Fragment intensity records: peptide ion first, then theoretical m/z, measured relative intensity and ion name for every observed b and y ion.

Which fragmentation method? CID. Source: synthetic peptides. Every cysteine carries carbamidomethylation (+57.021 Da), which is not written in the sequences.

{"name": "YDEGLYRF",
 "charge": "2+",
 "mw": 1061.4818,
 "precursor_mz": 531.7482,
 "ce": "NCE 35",
 "peaks": [[166.086, 10, "y1"], [279.098, 68, "b2"], [299.671, 5, "y4++"], [322.187, 27, "y2"], [392.703, 5, "y6++"], [408.140, 31, "b3"], [449.209, 40, "b7++"], [465.162, 8, "b4"], [485.251, 100, "y3"], [578.246, 27, "b5"], [598.335, 18, "y4"], [655.356, 70, "y5"], [741.309, 6, "b6"], [784.399, 95, "y6"], [897.410, 26, "b7"], [899.426, 12, "y7"]]}

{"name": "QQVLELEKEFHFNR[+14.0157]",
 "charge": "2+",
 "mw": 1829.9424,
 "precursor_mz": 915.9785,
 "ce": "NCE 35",
 "peaks": [[303.178, 6, "y2"], [356.193, 11, "b3"], [450.246, 28, "y3"], [469.277, 6, "b4"], [484.774, 7, "b8++"], [496.259, 2, "y7++"], [549.295, 2, "b9++"], [560.780, 4, "y8++"], [587.305, 46, "y4"], [598.320, 11, "b5"], [617.322, 16, "y9++"], [622.830, 1, "b10++"], [681.844, 7, "y10++"], [691.359, 2, "b11++"], [711.404, 8, "b6"], [734.373, 76, "y5"], [738.386, 26, "y11++"], [764.893, 3, "b12++"], [787.920, 41, "y12++"], [821.915, 18, "b13++"], [840.446, 19, "b7"], [851.949, 14, "y13++"], [863.416, 92, "y6"], [968.541, 7, "b8"], [991.511, 100, "y7"], [1097.584, 13, "b9"], [1120.553, 77, "y8"], [1233.637, 73, "y9"], [1244.652, 18, "b10"], [1362.680, 45, "y10"], [1381.711, 8, "b11"], [1475.764, 31, "y11"], [1528.779, 8, "b12"], [1574.833, 14, "y12"], [1642.822, 5, "b13"]]}

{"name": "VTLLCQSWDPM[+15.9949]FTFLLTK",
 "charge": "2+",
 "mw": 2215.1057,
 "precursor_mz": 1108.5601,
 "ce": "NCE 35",
 "peaks": [[361.245, 8, "y3"], [427.292, 5, "b4"], [474.329, 11, "y4"], [587.322, 6, "b5"], [621.397, 13, "y5"], [707.857, 1, "y11++"], [715.381, 14, "b6"], [722.445, 16, "y6"], [751.373, 1, "y12++"], [802.413, 16, "b7"], [815.403, 8, "y13++"], [869.513, 9, "y7"], [895.418, 16, "y14++"], [951.960, 8, "y15++"], [988.492, 24, "b8"], [1008.502, 8, "y16++"], [1016.549, 2, "y8"], [1059.026, 6, "y17++"], [1113.601, 16, "y9"], [1200.572, 1, "b10"], [1228.628, 100, "y10"], [1347.607, 4, "b11"], [1414.708, 51, "y11"], [1494.676, 9, "b12"], [1501.740, 49, "y12"], [1595.723, 9, "b13"], [1629.798, 13, "y13"], [1742.792, 7, "b14"], [1789.829, 15, "y14"], [1855.876, 10, "b15"], [1968.960, 8, "b16"]]}

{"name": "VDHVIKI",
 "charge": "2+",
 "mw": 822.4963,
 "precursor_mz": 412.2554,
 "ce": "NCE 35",
 "peaks": [[132.102, 8, "y1"], [215.103, 7, "b2"], [236.678, 3, "y4++"], [260.197, 16, "y2"], [282.661, 1, "b5++"], [305.208, 100, "y5++"], [346.708, 46, "b6++"], [352.162, 19, "b3"], [362.721, 27, "y6++"], [373.281, 34, "y3"], [451.230, 23, "b4"], [472.349, 17, "y4"], [564.314, 49, "b5"], [609.408, 17, "y5"], [692.409, 19, "b6"], [724.435, 6, "y6"]]}

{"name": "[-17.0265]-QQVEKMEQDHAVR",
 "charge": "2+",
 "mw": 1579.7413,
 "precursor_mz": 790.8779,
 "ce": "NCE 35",
 "peaks": [[240.098, 10, "b2"], [274.187, 3, "y2"], [339.166, 13, "b3"], [345.224, 8, "y3"], [468.209, 7, "b4"], [482.283, 100, "y4"], [493.230, 3, "y8++"], [557.277, 40, "y9++"], [596.304, 3, "b5"], [597.310, 20, "y5"], [618.769, 2, "b10++"], [621.798, 14, "y10++"], [654.288, 3, "b11++"], [671.333, 13, "y11++"], [703.822, 2, "b12++"], [725.369, 35, "y6"], [727.344, 37, "b6"], [854.411, 67, "y7"], [856.387, 14, "b7"], [984.445, 6, "b8"], [985.452, 98, "y8"], [1099.472, 50, "b9"], [1113.547, 22, "y9"], [1236.531, 8, "b10"], [1242.590, 7, "y10"], [1307.568, 6, "b11"], [1406.637, 15, "b12"]]}

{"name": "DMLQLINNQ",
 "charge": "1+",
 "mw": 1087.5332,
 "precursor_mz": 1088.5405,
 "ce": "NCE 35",
 "peaks": [[360.159, 3, "b3"], [375.162, 3, "y3"], [488.217, 18, "b4"], [601.330, 63, "y5"], [714.385, 100, "b6"], [729.389, 14, "y6"], [828.428, 27, "b7"], [842.473, 14, "y7"], [942.471, 72, "b8"], [973.514, 3, "y8"]]}

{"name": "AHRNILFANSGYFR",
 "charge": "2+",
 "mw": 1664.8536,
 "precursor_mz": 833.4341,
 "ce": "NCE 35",
 "peaks": [[322.187, 9, "y2"], [365.204, 19, "b3"], [426.746, 6, "b7++"], [462.264, 12, "b8++"], [479.247, 19, "b4"], [481.230, 6, "y8++"], [485.251, 9, "y3"], [519.286, 9, "b9++"], [537.772, 6, "y9++"], [542.272, 12, "y4"], [562.802, 3, "b10++"], [591.312, 19, "b11++"], [592.331, 22, "b5"], [629.304, 22, "y5"], [651.336, 6, "y11++"], [672.844, 12, "b12++"], [705.415, 38, "b6"], [729.386, 66, "y12++"], [743.347, 34, "y6"], [746.378, 12, "b13++"], [797.916, 38, "y13++"], [814.384, 53, "y7"], [852.484, 28, "b7"], [923.521, 31, "b8"], [961.453, 69, "y8"], [1037.564, 25, "b9"], [1074.537, 75, "y9"], [1124.596, 6, "b10"], [1181.617, 16, "b11"], [1187.621, 34, "y10"], [1301.664, 100, "y11"], [1344.681, 22, "b12"], [1491.749, 34, "b13"]]}

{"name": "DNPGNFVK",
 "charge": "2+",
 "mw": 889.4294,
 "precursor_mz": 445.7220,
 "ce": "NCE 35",
 "peaks": [[147.113, 3, "y1"], [230.077, 37, "b2"], [246.181, 2, "y2"], [331.187, 36, "y6++"], [388.208, 2, "y7++"], [393.250, 2, "y3"], [507.293, 1, "y4"], [564.314, 4, "y5"], [645.263, 1, "b6"], [661.367, 100, "y6"], [744.331, 3, "b7"]]}

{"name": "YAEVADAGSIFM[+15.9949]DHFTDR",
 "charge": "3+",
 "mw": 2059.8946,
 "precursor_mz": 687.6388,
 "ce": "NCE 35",
 "peaks": [[235.108, 9, "b2"], [364.150, 12, "b3"], [463.219, 9, "b4"], [469.195, 1, "y7++"], [534.256, 7, "b5"], [542.729, 6, "y8++"], [599.271, 3, "y9++"], [642.788, 8, "y10++"], [649.283, 4, "b6"], [671.298, 32, "y11++"], [675.321, 7, "y5"], [706.817, 20, "y12++"], [720.320, 5, "b7"], [764.330, 51, "y13++"], [777.341, 2, "b8"], [799.849, 100, "y14++"], [849.383, 52, "y15++"], [913.904, 78, "y16++"], [949.423, 12, "y17++"]]}